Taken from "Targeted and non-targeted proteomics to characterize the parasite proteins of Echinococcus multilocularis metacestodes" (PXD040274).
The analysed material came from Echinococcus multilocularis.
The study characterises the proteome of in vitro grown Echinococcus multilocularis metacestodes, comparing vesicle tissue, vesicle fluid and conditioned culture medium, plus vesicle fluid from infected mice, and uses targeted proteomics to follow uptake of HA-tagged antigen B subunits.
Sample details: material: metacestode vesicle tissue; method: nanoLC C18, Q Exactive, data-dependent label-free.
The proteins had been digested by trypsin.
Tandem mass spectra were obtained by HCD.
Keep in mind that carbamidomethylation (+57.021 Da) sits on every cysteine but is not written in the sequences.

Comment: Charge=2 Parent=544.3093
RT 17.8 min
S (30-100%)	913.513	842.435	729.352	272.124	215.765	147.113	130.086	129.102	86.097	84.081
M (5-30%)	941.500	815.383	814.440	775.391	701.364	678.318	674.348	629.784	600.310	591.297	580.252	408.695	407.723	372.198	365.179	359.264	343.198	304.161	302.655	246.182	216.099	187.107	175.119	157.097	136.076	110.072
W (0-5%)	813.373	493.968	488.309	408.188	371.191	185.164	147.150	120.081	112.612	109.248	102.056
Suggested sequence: SQRVEELVK (confidence 0.99)
Elemental formula: C46H82N14O16; Monoisotopic mass: 1086.6033 Da; Error: +0.7 ppm; Matched intensity: 69%; Protein: Mitochondrial import receptor subunit tom70 (EmuJ_001104500, A0A068YET1); Protein positions: 443-451; Species: Echinococcus multilocularis; Neutral mass: 1086.604 Da; Order not fixed by the main ion series: S1-Q2, V4-E5
Peak identities:
K-NH3 immonium	84.081
L/I immonium	86.097
E immonium	102.056
y1-H2O+	129.102
y1-NH3+	130.086
y1+	147.113
b2+	216.099
y2+	246.182
y3+	359.264
b6++	365.179
b3+	372.198
y4+	488.309
b5+	600.310
b6+	729.352
a7+	814.440
b7+	842.435
a8+	913.513
b8+	941.500